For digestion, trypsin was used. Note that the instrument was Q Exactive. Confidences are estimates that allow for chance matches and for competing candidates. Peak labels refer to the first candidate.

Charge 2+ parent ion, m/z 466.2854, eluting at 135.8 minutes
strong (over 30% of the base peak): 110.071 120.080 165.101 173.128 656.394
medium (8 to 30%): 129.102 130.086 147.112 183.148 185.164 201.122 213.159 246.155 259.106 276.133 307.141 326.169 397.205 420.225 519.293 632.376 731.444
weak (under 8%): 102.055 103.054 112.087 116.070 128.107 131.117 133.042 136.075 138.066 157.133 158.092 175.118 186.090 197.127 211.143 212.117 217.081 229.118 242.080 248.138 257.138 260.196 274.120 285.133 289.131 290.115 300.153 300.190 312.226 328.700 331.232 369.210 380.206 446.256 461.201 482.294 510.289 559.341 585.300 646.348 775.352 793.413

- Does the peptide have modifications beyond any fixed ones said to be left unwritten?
  Yes: carbamidomethylation on C7.

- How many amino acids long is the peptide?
  It has 8 residues.

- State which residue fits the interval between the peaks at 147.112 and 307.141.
  The spacing comes out at 160.029. That corresponds to cysteine (C) with carbamidomethylation, residue mass 160.031.

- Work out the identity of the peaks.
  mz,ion
147.11,y1+
307.14,y2+
420.23,y3+
519.29,y4+
632.38,y5+
731.44,y6+
201.12,b2+
300.19,b3+
129.10,y1-H2O+
130.09,y1-NH3+
289.13,y2-H2O+
290.12,y2-NH3+
173.13,a2+
312.23,internal VLV
133.04,imm C(cam)

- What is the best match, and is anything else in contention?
  SIVLVIC[Carbamidomethyl]K
Match confidence: very strong, 99%

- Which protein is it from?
  Vitellogenin domain-containing protein (Bm14109, A0A4E9FEZ1), residues 2971 to 2978 (not unique: other genes encoding it, 1).

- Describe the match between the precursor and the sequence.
  The calculated value is m/z 466.2859, and the resulting error is -1.0 ppm.